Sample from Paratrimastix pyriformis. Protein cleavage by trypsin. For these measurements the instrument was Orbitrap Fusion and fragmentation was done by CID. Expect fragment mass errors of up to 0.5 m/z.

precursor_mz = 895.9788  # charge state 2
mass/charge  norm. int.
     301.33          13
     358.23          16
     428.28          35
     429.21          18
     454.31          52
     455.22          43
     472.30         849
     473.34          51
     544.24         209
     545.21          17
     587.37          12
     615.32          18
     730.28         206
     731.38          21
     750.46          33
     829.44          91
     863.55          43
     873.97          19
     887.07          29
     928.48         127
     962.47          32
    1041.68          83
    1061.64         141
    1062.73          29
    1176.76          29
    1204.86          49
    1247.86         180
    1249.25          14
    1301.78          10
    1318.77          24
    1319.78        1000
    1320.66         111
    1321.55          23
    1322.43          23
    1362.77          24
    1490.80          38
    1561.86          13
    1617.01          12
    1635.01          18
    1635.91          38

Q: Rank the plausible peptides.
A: [TMT6plex]-AGADADVVIYDPTVR, very strong, 99%

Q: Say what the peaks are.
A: 301.33: b1, 454.31: y4-H2O, 472.30: y4, 473.34: y4 13C, 544.24: b4, 545.21: b4 13C, 730.28: b6, 731.38: b6 13C, 750.46: y6, 829.44: b7, 863.55: y7, 887.07: precursor-H2O^2, 928.48: b8, 962.47: y8, 1041.68: b9, 1061.64: y9, 1062.73: y9 13C, 1204.86: b10, 1247.86: y11, 1301.78: b11-H2O, 1319.78: b11, 1320.66: b11 13C, 1362.77: y12, 1490.80: y14

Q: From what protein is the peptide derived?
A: dihydropyrimidinase (PAPYR_8362, A0ABQ8UDF3), residues 520 to 534.

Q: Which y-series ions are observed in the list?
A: y4, y6, y7, y8, y9, y11, y12 and y14.

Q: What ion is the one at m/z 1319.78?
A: The peak at m/z 1319.78 belongs to b11, i.e. the first 11 residues (AGADADVVIYD), charge 1+.

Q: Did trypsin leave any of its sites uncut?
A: No missed cleavages.